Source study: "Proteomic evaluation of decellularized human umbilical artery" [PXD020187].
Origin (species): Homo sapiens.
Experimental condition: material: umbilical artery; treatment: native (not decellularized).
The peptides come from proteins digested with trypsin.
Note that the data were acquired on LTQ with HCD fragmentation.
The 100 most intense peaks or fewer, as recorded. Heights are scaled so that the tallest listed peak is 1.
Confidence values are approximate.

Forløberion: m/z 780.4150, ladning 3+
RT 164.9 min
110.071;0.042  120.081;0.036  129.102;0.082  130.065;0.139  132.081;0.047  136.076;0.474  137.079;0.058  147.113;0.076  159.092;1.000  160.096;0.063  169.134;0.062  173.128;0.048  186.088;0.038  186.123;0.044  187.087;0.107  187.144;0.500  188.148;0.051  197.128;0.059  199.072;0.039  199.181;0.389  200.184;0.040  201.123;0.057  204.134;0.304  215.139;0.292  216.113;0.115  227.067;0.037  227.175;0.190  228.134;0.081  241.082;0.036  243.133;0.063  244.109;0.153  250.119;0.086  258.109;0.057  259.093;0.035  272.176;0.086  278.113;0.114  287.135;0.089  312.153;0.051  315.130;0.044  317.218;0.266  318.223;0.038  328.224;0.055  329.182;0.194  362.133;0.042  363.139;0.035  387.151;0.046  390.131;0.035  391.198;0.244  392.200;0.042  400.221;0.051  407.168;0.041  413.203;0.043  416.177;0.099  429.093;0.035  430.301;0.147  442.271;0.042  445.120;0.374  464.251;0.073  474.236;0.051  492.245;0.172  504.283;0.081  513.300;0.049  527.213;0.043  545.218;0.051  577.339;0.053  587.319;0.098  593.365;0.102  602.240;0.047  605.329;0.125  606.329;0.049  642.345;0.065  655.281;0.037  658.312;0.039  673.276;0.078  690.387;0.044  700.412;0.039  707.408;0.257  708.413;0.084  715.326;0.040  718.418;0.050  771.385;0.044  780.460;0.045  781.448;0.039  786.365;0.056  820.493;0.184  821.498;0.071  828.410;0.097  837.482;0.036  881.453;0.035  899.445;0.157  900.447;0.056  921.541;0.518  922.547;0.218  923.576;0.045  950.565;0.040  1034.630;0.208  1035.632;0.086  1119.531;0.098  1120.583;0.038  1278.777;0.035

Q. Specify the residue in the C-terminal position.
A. Residue: lysine (K).

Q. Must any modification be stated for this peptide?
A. Modifications to report: none.

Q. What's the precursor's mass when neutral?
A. In daltons, 2338.223, from (m/z − 1.00728) × 3.

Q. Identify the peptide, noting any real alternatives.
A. IITGQEEGAYGWITINYLLGK
Conf.: confident, 99%
Next best: none found

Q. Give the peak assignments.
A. 129.102 -> y(1)-H2O, 136.076 -> imm(Y), 137.079 -> imm(Y) iso1, 147.113 -> y(1), 159.092 -> imm(W), 160.096 -> imm(W) iso1, 186.088 -> GQ internal, 186.123 -> y(2)-H2O, 187.144 -> IT-CO internal, 188.148 -> IT-CO internal iso1, 197.128 -> IT-H2O internal, 199.181 -> a(2), 200.184 -> a(2) iso1, 204.134 -> y(2), 215.139 -> IT internal, 216.113 -> GW-CO internal, 227.175 -> b(2), 228.134 -> IN internal, 241.082 -> EE-H2O internal, 244.109 -> GW internal, 250.119 -> NY-CO internal, 258.109 -> QE internal, 259.093 -> EE internal, 278.113 -> NY internal, 287.135 -> TGQ internal, 315.130 -> GQE internal, 317.218 -> y(3), 318.223 -> y(3) iso1, 328.224 -> b(3), 329.182 -> TIN internal, 387.151 -> QEE internal, 391.198 -> INY internal, 392.200 -> INY internal iso1, 400.221 -> ITGQ internal, 407.168 -> YGW internal, 416.177 -> TGQE internal, 430.301 -> y(4), 492.245 -> TINY internal, 504.283 -> INYL internal, 513.300 -> b(5), 593.365 -> y(5), 642.345 -> b(6), 690.387 -> y(6)-NH3, 707.408 -> y(6), 708.413 -> y(6) iso1, 771.385 -> b(7), 820.493 -> y(7), 821.498 -> y(7) iso1, 828.410 -> b(8), 899.445 -> b(9), 900.447 -> b(9) iso1, 921.541 -> y(8), 922.547 -> y(8) iso1, 1034.630 -> y(9), 1035.632 -> y(9) iso1, 1119.531 -> b(11)